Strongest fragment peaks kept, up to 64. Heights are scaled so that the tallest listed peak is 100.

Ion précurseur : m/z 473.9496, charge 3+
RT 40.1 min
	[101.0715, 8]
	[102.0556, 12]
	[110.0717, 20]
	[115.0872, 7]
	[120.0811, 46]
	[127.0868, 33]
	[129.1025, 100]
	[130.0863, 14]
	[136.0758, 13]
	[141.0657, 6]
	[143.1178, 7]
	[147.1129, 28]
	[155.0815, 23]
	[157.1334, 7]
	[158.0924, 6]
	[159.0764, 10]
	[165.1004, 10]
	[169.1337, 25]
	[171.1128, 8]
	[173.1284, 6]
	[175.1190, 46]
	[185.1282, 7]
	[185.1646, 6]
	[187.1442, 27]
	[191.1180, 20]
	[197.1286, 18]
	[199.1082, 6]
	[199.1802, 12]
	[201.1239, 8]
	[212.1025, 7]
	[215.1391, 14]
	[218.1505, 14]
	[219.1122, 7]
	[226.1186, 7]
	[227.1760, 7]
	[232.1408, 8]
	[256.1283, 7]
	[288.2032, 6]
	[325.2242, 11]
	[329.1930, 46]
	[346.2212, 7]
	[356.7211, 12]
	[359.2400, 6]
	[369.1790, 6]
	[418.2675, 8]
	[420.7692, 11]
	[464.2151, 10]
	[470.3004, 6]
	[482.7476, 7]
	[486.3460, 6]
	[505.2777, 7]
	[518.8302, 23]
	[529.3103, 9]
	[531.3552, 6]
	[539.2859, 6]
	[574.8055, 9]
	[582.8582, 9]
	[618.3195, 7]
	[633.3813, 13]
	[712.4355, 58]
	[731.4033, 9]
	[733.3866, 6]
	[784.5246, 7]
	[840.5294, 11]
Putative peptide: GPTGAPVKPEVVLR
Assignment confidence: 0.99
Could also be: nothing close
Bond coverage: 8 of 13; Organism: Myxococcus xanthus; Neutral mass: 1418.827 Da; Residues whose order the peaks leave open: G1-P2, G4-A5, P9-V12
Fragment matches: y1 = 175.1190, y2 = 288.2032, y6 = 712.4355, y6(2+) = 356.7211, y7 = 840.5294, y7(2+) = 420.7692, y8(2+) = 470.3004, y9(2+) = 518.8302, y11(2+) = 582.8582, y12(2+) = 633.3813, b2 = 155.0815, b3 = 256.1283, y1-17 = 158.0924, a2 = 127.0868, int(GAP) = 226.1186, int(PVK) = 325.2242, imm(E) = 102.0556

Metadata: The sample originates from Myxococcus xanthus DK 1622. Sample details: strain: DK1622 derivative. Enzymatic digestion was performed using trypsin. Run on Q Exactive.